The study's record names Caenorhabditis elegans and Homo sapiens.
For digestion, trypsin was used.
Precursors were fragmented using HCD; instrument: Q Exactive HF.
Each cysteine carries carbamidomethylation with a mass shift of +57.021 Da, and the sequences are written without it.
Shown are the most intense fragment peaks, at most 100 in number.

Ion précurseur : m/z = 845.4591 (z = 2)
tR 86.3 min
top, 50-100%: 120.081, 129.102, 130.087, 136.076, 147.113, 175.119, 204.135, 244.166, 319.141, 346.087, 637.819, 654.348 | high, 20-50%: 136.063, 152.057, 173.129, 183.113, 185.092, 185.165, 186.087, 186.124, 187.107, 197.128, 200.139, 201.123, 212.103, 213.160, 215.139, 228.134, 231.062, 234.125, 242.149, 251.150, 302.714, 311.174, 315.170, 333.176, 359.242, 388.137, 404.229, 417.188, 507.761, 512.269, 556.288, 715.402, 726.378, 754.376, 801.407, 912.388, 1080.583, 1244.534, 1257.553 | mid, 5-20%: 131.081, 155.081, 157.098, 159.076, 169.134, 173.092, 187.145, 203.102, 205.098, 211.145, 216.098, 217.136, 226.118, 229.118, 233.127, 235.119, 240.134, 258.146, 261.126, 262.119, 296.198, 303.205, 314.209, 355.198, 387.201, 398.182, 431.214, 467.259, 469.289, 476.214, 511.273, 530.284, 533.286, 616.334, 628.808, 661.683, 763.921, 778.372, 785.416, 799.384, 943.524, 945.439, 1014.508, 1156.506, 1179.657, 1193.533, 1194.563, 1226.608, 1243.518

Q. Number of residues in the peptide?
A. Its length is 15 residues.

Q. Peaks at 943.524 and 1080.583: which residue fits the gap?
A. The residue mass of histidine (H) is 137.059, which matches the gap of 137.059.

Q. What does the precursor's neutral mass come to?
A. By the relation M = (m/z − 1.00728) × 2, M is 1688.904 Da.

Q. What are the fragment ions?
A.
m/z 129.102: y1-H2O
m/z 130.087: y1-NH3
m/z 136.076: Y immonium
m/z 147.113: y1
m/z 186.124: y2-H2O
m/z 187.107: y2-NH3
m/z 204.135: y2
m/z 233.127: a2
m/z 261.126: b2
m/z 303.205: y3
m/z 398.182: b3
m/z 511.273: b4
m/z 628.808: b11-H2O 2+
m/z 637.819: b11 2+
m/z 715.402: y13 2+
m/z 763.921: y14 2+
m/z 943.524: y9
m/z 1080.583: y10
m/z 1179.657: y11

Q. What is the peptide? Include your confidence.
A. YPHLVHGQLNDLVGK (confident, 99%)

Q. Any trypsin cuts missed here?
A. The peptide contains none.

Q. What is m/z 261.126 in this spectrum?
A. mz=261.126; ion=b2; description=the first 2 residues (YP), charge 1+

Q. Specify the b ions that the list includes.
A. b2, b3, b4 and b11.

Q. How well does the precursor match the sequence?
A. Error +2.3 ppm vs. calculated m/z 845.4572.